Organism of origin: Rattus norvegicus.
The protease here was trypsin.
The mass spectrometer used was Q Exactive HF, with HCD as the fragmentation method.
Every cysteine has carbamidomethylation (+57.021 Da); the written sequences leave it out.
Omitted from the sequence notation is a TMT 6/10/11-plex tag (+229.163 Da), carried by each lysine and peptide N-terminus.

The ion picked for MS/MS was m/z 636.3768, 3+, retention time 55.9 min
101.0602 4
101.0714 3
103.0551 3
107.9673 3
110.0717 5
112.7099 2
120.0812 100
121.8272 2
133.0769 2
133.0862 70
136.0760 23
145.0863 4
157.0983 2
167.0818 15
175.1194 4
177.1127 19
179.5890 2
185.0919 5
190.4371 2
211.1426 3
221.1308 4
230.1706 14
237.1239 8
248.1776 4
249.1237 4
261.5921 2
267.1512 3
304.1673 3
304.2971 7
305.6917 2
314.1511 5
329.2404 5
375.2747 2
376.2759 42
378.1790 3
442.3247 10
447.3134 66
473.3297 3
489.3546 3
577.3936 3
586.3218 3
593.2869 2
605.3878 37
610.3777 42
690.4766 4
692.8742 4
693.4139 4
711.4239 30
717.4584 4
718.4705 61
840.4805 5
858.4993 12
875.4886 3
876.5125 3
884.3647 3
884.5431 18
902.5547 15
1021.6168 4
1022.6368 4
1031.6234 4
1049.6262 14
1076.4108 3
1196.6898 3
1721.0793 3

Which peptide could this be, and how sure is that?
VLYLPSFFTYAK, probability 99%

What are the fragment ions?
imm. F: 120.0812
y(2): 447.3134
b(4): 718.4705
y(1): 376.2759
y(3): 610.3777
b(3): 605.3878
y(4): 711.4239
imm. Y: 136.0760
b(6)-H2O: 884.5431
int. PS-H2O: 167.0818
b(6): 902.5547
whole tag: 230.1706
b(7): 1049.6262
y(5): 858.4993
b(2): 442.3247
b(1): 329.2404
int. PS: 185.0919
y(5)-H2O: 840.4805
a(4): 690.4766
int. FT-CO: 221.1308
b(7)-H2O: 1031.6234
int. FT: 249.1237
y(4)-H2O: 693.4139
a(3): 577.3936
b(8): 1196.6898
int. LP: 211.1426
y(8)-H2O^2: 586.3218
y(3)^2: 305.6917
int. PS-CO: 157.0983

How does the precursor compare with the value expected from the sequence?
Computed m/z 636.3743, giving +4.0 ppm error.

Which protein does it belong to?
Mitochondrial carrier homolog 1 (Mtch1, B0BN30), residues 126 to 137.

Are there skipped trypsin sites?
None.

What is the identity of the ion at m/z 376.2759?
m/z 376.2759 = y(1); the last residue (K), charge 1+.